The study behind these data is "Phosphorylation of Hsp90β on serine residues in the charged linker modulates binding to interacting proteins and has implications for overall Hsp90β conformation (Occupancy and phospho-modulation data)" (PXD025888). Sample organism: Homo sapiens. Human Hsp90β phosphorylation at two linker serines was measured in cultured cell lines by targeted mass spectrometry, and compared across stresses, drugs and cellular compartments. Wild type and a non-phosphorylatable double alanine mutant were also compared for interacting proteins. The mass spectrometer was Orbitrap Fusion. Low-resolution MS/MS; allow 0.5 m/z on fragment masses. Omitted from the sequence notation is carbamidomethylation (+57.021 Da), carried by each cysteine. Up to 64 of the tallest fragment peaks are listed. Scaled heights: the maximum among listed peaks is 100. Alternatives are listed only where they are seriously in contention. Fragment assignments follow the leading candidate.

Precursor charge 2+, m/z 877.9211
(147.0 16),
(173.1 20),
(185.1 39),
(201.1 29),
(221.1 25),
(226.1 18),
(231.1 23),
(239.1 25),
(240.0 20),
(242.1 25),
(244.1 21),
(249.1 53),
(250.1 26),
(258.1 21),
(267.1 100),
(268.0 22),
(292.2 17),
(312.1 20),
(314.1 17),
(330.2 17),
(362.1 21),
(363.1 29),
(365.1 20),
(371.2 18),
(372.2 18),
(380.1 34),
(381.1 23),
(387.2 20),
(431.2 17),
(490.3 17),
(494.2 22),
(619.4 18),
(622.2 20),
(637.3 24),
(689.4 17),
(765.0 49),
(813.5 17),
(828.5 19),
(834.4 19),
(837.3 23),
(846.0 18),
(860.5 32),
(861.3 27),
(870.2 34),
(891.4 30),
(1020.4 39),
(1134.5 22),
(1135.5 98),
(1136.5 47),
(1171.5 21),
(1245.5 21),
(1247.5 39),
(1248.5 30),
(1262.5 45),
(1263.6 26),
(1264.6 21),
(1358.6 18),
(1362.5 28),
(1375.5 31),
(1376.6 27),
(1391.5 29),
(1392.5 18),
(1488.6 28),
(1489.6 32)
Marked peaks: {"y1 +R[Label:13C(6)15N(4)]": 185.1, "y3 +AD": 371.2, "y5 +FT": 619.4, "y8 +NSA": 891.4, "y9 +E": 1020.4, "y11 +NL": 1247.5, "y12 +Q": 1375.5, "y13 +L": 1488.6, "y14(2+) +H": 813.5, "b2 +EH": 267.1, "b3 +L": 380.1, "b5 +QN": 622.2, "y12-17": 1358.6, "b2-18": 249.1, "b3-18": 362.1, "b4-18": 490.3, "a2": 239.1, "y11 isotope": 1248.5, "y12 isotope": 1376.6, "y13 isotope": 1489.6}
Interpretation: EHLQNLENSAFTADR[Label:13C(6)15N(4)] (high, 99%)
Modified residues: a heavy SILAC label on R15
Elemental formula: C67[13C]6H113N19[15N]4O27
Precursor mass error: +1.0 ppm
Share of listed intensity explained: 36%
Cleavages seen: 10 of 14
Precursor neutral mass: 1753.828 Da
Order taken from the database: N8-A10, F11-T12, A13-D14